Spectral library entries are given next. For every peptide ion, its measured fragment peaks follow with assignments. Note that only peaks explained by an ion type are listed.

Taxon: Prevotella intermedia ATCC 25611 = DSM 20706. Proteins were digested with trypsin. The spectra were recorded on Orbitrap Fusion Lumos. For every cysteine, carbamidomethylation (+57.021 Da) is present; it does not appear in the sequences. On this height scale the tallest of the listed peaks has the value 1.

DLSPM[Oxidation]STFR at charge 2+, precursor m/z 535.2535
```text
[377.68] 1.00 = y6++
[201.12] 0.86 = a2+
[754.35] 0.52 = y6+
[229.12] 0.50 = b2+
[690.36] 0.41 = y6-CH4SO+
[841.39] 0.31 = y7+
[510.27] 0.25 = y4+
[777.39] 0.24 = y7-CH4SO+
[421.20] 0.19 = y7++
[120.08] 0.17 = Imm-F
[657.30] 0.17 = y5+
[316.15] 0.14 = b3+
[345.68] 0.14 = y6-CH4SO++
[86.10] 0.12 = Imm-L/I
[412.19] 0.08 = y7-H2O++
[175.12] 0.07 = y1+
[526.75] 0.06 = precursor-H2O++ iso1
[593.30] 0.05 = y5-CH4SO+
[526.25] 0.05 = precursor-H2O++
[389.20] 0.05 = y7-CH4SO++
[245.10] 0.04 = PM[Oxidation] internal
```
Confidence in the match: 0.99

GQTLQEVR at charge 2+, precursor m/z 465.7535
```text
[745.42] 1.00 = y6+
[531.29] 0.65 = y4+
[186.09] 0.57 = b2+
[86.10] 0.55 = Imm-L/I
[175.12] 0.50 = y1+
[169.06] 0.44 = b2-NH3+
[644.37] 0.42 = y5+
[274.19] 0.25 = y2+
[403.23] 0.22 = y3+
[514.26] 0.20 = y4-NH3+
[84.04] 0.20 = Imm-E-H2O
```
Confidence in the match: 0.99

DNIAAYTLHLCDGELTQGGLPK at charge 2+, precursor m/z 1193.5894
```text
[244.17] 1.00 = y2+
[230.08] 0.47 = b2+
[1524.75] 0.44 = y14+
[343.16] 0.37 = b3+
[1274.60] 0.34 = y12+
[485.24] 0.30 = b5+
[414.20] 0.26 = b4+
[471.29] 0.26 = y5+
[226.16] 0.23 = y2-H2O+
[999.55] 0.21 = y10+
[1573.70] 0.20 = b14+
[129.10] 0.18 = y1-H2O+
[1112.57] 0.16 = b10+
[147.11] 0.15 = y1+
[731.34] 0.15 = b7-H2O+
[762.88] 0.15 = y14++
[1638.83] 0.14 = y15+ iso1
[1738.88] 0.14 = y16+
[1114.57] 0.13 = y11+
[700.40] 0.13 = y7+
[1637.82] 0.12 = y15+
[457.24] 0.12 = a5+
[599.35] 0.11 = y6+
[1686.78] 0.11 = b15+
[1272.60] 0.10 = b11+
[999.48] 0.09 = b9+
[468.21] 0.09 = b5-NH3+
[844.42] 0.09 = b8-H2O+
[315.17] 0.09 = a3+
[813.48] 0.08 = y8+
[749.35] 0.08 = b7+
[1184.59] 0.08 = precursor-H2O++
[228.13] 0.08 = NI internal
[526.21] 0.08 = HLCD internal
```
Confidence in the match: 0.99

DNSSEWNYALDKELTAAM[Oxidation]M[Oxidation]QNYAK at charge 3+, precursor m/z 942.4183
```text
[230.08] 1.00 = b2+
[1096.51] 0.49 = y10-CH4SO+
[995.46] 0.46 = y9-CH4SO+
[129.10] 0.44 = y1-H2O+
[924.43] 0.44 = y8-CH4SO+
[1160.51] 0.42 = y10+
[136.08] 0.39 = Imm-Y
[147.11] 0.39 = y1+
[1059.46] 0.38 = y9+
[988.42] 0.37 = y8+
[853.39] 0.35 = y7-CH4SO+
[159.09] 0.35 = Imm-W
[299.10] 0.34 = b3-H2O+
[218.15] 0.29 = y2+
[381.21] 0.27 = y3+
[770.35] 0.26 = y6+
[386.13] 0.25 = b4-H2O+
[202.08] 0.25 = a2+
[244.13] 0.24 = DK internal
[495.26] 0.23 = y4+
[213.05] 0.23 = b2-NH3+
[1209.60] 0.22 = y11-CH4SO+
[917.39] 0.22 = y7+
[317.11] 0.22 = b3+
[515.17] 0.21 = b5-H2O+
[301.13] 0.20 = WN internal
[278.11] 0.20 = NY internal
[623.32] 0.19 = y5+
[1338.64] 0.19 = y12-CH4SO+
```
Confidence in the match: 0.99